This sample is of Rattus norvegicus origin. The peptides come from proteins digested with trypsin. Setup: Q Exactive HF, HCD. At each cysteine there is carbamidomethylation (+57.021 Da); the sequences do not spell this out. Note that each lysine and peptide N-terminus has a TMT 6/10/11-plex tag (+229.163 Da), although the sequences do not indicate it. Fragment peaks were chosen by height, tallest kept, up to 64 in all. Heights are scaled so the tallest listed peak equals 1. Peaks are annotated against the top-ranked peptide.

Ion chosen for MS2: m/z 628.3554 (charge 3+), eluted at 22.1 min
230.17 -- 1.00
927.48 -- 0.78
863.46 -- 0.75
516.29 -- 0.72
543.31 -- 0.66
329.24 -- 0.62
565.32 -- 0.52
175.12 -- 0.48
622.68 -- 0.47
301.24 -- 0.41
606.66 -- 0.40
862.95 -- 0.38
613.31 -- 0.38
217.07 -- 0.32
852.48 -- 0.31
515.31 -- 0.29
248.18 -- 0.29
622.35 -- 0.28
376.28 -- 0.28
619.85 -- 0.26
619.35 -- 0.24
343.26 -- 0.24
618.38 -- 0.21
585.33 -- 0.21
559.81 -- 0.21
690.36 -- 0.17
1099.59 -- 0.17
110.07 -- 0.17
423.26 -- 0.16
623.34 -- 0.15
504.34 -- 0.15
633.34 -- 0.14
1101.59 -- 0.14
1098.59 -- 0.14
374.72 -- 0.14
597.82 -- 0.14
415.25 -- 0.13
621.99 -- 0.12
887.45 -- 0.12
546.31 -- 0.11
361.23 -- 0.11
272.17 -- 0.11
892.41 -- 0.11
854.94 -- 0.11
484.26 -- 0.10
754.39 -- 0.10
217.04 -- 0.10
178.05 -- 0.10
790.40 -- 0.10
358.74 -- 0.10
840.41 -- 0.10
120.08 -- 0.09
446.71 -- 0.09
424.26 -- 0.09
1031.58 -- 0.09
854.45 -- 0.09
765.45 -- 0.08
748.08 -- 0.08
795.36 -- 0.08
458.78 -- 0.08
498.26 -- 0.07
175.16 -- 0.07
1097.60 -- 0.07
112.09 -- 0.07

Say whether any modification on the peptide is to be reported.
None to report.

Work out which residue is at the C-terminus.
K, lysine.

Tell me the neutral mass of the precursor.
Taking the proton mass 1.00728 off the m/z and then multiplying by 3 gives 1882.044 Da.

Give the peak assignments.
* 376.28 = y1
* 504.34 = y2
* 618.38 = y3
* 765.45 = y4
* 852.48 = y5
* 484.26 = y6^2
* 358.74 = b2^2
* 423.26 = b3^2
* 458.78 = b4^2
* 1031.58 = b5
* 516.29 = b5^2
* 559.81 = b6^2
* 633.34 = b7^2
* 690.36 = b8^2
* 754.39 = b9^2
* 1101.59 = b6-NH3
* 622.35 = precursor-H2O^3
* 622.68 = precursor-NH3^3
* 120.08 = F immonium
* 230.17 = intact tag

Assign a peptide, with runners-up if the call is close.
KEEADSFNQK (0.99)

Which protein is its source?
Microtubule crosslinking factor 2 (Mtcl2, A0A8I5ZZ05), residues 1087 to 1096 (not unique: other genes encoding it, 1).

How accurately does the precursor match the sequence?
From the calculated m/z, 628.3541, an error of +2.1 ppm follows.